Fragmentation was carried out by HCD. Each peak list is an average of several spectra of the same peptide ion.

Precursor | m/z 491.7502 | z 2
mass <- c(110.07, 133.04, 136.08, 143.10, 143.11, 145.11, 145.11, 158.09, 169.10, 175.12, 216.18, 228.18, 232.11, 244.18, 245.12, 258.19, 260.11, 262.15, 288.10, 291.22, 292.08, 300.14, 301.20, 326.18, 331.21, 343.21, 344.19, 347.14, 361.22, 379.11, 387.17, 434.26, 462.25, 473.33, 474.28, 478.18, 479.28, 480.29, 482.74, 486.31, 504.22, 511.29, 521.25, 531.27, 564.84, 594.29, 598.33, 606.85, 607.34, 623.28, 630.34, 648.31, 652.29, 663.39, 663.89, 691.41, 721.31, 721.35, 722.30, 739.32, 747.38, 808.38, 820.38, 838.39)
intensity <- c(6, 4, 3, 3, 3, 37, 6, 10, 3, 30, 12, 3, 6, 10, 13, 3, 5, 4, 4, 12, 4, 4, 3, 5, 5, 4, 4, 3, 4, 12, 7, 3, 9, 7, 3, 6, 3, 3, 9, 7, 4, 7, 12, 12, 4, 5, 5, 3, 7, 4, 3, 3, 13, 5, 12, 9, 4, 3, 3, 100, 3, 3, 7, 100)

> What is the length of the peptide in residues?
7 residues in total.

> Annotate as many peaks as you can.
- 133.04: immonium C(cam)
- 145.11: tag ion
- 158.09: y1-17
- 175.12: y1
- 216.18: a1
- 232.11: int. C[Carbamidomethyl]V-28
- 244.18: b1
- 245.12: y2-17
- 260.11: int. C[Carbamidomethyl]V
- 262.15: y2
- 292.08: int. MC[Carbamidomethyl]
- 331.21: b2
- 343.21: y3-18
- 344.19: y3-17
- 347.14: int. C[Carbamidomethyl]VS
- 361.22: y3
- 379.11: int. SMC[Carbamidomethyl]
- 434.26: a3
- 462.25: b3
- 478.18: int. SMC[Carbamidomethyl]V
- 482.74: precursor-18(2+)
- 504.22: y4-17
- 521.25: y4
- 652.29: y5
- 721.31: y6-18
- 721.35: b5
- 722.30: y6-17
- 739.32: y6
- 808.38: b6

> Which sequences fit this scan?
[iTRAQ4plex]-VSMC[Carbamidomethyl]VSR [near certain, 99%]